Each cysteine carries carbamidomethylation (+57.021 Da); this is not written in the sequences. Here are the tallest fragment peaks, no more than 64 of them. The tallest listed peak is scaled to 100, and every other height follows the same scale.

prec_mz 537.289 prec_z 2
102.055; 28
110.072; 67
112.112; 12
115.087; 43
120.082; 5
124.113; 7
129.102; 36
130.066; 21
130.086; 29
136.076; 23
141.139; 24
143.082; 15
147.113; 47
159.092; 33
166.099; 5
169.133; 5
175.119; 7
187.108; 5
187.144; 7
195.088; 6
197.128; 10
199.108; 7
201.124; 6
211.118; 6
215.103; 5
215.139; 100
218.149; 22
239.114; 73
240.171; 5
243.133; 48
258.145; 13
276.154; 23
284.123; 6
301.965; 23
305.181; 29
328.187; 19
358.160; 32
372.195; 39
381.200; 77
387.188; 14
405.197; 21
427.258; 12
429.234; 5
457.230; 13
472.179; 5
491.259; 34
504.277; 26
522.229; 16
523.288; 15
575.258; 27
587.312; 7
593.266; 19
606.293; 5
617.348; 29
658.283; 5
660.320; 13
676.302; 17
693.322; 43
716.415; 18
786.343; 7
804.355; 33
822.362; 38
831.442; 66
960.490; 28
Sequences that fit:
* LEDVIVEEK, 0.99
Mods: none | Monoisotopic mass: 1072.5652 Da | Cleavages seen: 7 of 8 | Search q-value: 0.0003 | Observed mass: 1072.563 Da | Order not fixed by the main ion series: I5-V6
Peak assignments: {"Imm-E": 102.055, "y1-H2O": 129.102, "y1-NH3": 130.086, "y1": 147.113, "a2": 215.139, "b2": 243.133, "y2-H2O": 258.145, "y2": 276.154, "int DVI": 328.187, "b3": 358.160, "y3-H2O": 387.188, "y3": 405.197, "a4": 429.234, "b4": 457.230, "y5": 617.348, "y6": 716.415, "y7": 831.442, "y8": 960.490}

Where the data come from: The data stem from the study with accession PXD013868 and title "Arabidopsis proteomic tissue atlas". This sample is of Arabidopsis thaliana origin. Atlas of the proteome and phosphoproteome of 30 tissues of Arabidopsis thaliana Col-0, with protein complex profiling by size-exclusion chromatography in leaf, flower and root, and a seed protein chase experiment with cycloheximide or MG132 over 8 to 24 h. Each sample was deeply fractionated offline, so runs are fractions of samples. Conditions of this sample: strain: Columbia-0; genotype: wild type. The digesting enzyme was trypsin. Instrument: Q Exactive HF; fragmentation: HCD.